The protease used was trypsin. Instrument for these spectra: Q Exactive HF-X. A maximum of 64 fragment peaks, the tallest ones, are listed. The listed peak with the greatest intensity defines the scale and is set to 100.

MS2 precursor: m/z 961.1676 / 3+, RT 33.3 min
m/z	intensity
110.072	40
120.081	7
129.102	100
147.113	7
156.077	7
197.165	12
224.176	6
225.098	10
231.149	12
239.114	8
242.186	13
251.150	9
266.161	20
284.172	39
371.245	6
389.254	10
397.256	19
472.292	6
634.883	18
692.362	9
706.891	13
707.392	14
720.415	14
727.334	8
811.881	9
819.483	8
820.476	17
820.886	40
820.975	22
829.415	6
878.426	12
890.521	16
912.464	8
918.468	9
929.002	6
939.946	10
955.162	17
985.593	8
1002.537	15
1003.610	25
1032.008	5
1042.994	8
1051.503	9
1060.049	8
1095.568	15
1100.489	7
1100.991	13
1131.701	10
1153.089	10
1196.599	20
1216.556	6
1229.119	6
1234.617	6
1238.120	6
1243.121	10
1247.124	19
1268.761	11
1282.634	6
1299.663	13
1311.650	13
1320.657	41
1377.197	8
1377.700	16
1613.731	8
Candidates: {"KIFTSDADFSGITDDHKLAVSHVIHK": "99%"}
Calculated monoisotopic mass: 2880.4770 Da
Mass error: +1.4 ppm
Bond coverage: 19 of 25
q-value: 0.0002
Residues the ladder does not order: S10-I12, T13-D15, S21-V23
Interpreted peaks:
110.072	40	imm(H)
120.081	7	imm(F)
129.102	100	y1-H2O
147.113	7	y1
156.077	7	unassigned
197.165	12	unassigned
224.176	6	b2-H2O
225.098	10	internal SH
231.149	12	unassigned
239.114	8	unassigned
242.186	13	b2
251.150	9	internal IH
266.161	20	y2-H2O
284.172	39	y2
371.245	6	b3-H2O
389.254	10	b3
397.256	19	y3
472.292	6	b4-H2O
634.883	18	y11++
692.362	9	b6
706.891	13	unassigned
707.392	14	unassigned
720.415	14	y6
727.334	8	unassigned
811.881	9	unassigned
819.483	8	y7
820.476	17	unassigned
820.886	40	unassigned
820.975	22	unassigned
829.415	6	unassigned
878.426	12	b8
890.521	16	y8
912.464	8	unassigned
918.468	9	y25+++
929.002	6	y17++
939.946	10	b17++
955.162	17	prec-H2O+++
985.593	8	y9-H2O
1002.537	15	y18++
1003.610	25	y9
1032.008	5	b19++
1042.994	8	unassigned
1051.503	9	unassigned
1060.049	8	y19++
1095.568	15	y20++
1100.489	7	unassigned
1100.991	13	unassigned
1131.701	10	y10
1153.089	10	y21++
1196.599	20	y22++
1216.556	6	unassigned
1229.119	6	unassigned
1234.617	6	b23-NH3++
1238.120	6	y23-H2O++
1243.121	10	b23++
1247.124	19	y23++
1268.761	11	y11
1282.634	6	b12
1299.663	13	b24++
1311.650	13	y24-H2O++
1320.657	41	y24++
1377.197	8	y25++
1377.700	16	y25++ M+1
1613.731	8	b15